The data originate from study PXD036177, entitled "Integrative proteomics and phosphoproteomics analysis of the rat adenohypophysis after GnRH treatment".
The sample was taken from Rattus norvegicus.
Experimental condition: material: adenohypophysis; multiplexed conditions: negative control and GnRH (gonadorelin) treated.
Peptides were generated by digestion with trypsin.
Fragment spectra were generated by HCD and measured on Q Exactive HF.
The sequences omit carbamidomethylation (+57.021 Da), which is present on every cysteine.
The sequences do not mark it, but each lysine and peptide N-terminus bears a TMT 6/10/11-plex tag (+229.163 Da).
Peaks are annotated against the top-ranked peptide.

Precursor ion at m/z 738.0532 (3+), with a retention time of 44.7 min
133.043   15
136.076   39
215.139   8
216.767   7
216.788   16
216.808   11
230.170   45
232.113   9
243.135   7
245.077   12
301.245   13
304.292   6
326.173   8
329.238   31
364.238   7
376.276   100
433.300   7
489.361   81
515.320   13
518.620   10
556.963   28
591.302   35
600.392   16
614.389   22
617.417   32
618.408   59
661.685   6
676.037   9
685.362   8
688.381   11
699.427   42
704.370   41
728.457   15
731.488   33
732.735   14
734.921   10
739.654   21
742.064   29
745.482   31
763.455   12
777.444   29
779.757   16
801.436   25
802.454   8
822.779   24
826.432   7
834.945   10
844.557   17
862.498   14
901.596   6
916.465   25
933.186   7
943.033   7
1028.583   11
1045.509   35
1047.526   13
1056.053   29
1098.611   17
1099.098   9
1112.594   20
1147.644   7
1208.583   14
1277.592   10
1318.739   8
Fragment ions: 376.276 [y1] | 489.361 [y2] | 617.417 [y3] | 745.482 [y4] | 844.557 [y5] | 591.302 [b3] | 801.436 [b5] | 916.465 [b6] | 1045.509 [b7] | 1208.583 [b8] | 600.392 [y3-NH3] | 728.457 [y4-NH3] | 326.173 [int PID] | 133.043 [immonium C(cam)] | 136.076 [immonium Y] | 230.170 [cleaved tag]
Peptide: MTEPIDEYCVQQLK - almost certain, 99%
Elemental formula: C91[13C]8H160N20[15N]2O30S2
Error: +2.6 ppm
Share of listed intensity explained: 41%
Peptide ends: one end was not made by the enzyme